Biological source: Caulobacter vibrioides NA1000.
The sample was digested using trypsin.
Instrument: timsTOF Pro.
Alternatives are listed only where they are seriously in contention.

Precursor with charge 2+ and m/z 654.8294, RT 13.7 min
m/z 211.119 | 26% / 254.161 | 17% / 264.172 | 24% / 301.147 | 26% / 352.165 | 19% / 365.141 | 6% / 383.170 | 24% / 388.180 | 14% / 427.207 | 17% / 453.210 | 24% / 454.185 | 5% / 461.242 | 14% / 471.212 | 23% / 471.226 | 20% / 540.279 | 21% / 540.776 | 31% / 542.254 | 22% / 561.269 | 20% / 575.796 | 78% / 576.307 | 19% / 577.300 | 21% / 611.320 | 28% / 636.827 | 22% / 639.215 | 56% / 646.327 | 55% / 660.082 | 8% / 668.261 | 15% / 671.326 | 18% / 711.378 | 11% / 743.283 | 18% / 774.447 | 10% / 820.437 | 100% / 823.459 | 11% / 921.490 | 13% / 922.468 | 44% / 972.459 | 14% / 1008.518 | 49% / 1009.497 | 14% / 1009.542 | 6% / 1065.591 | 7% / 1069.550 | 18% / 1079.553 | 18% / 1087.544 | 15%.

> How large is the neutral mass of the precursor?
1307.644 Da [(m/z − 1.00728) × 2].

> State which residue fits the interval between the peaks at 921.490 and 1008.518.
That is a gap of 87.028, so it matches serine (S) (residue mass 87.032).

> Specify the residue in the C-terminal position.
Arginine [R].

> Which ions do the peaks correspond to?
301.147 -> b4+ | 388.180 -> b5+ | 461.242 -> y7++ | 471.226 -> b6-H2O+ | 540.279 -> y9++ | 575.796 -> y10++ | 577.300 -> y4-H2O+ | 611.320 -> y11++ | 646.327 -> precursor-NH3++ | 820.437 -> y6+ | 921.490 -> y7+ | 1008.518 -> y8+ | 1079.553 -> y9+

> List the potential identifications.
{"SAAASTPQEYKR": "near certain"}

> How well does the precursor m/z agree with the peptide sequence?
A theoretical m/z of 654.8308 puts the error at -2.1 ppm.

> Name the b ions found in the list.
b4 and b5.

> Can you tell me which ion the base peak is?
Ion: y6+. m/z: 820.437. Corresponds to the last 6 residues (PQEYKR), charge 1+.